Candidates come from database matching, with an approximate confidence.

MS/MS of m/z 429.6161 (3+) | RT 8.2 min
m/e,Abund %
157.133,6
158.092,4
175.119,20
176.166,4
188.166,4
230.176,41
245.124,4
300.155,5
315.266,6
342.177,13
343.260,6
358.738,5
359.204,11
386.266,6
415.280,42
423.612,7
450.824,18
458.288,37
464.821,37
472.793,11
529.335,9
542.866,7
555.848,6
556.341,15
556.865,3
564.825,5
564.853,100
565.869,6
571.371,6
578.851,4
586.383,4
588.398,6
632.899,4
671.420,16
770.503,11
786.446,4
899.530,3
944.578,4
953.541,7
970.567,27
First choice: (tmt)-IDIK(tmt)PSR
Estimated confidence: 99%
Other contenders: -
Formula: C52[13C]8H105N13[15N]2O15 | Measured neutral mass: 1285.826 Da | Order not fixed by the main ion series: P5-S6
Annotation: y5++ = 415.280 | b2 = 458.288 | b4++ = 464.821 | y1 = 175.119 | y3-NH3 = 342.177 | y3 = 359.204 | y6++ = 472.793 | parent-H2O+++ = 423.612 | b3 = 571.371 | b1 = 343.260 | a1 = 315.266 | y4++ = 358.738 | y2-NH3 = 245.124 | int(DIK(tmt)) = 586.383 | y1-NH3 = 158.092 | y6 = 944.578 | b6++ = 556.865

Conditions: The sample originates from Escherichia coli. Sample details: strain: DH5-alpha; material: cell lysate digest; medium: LB broth. Proteolysis was carried out with trypsin. Recorded with HCD fragmentation (instrument: Orbitrap Fusion).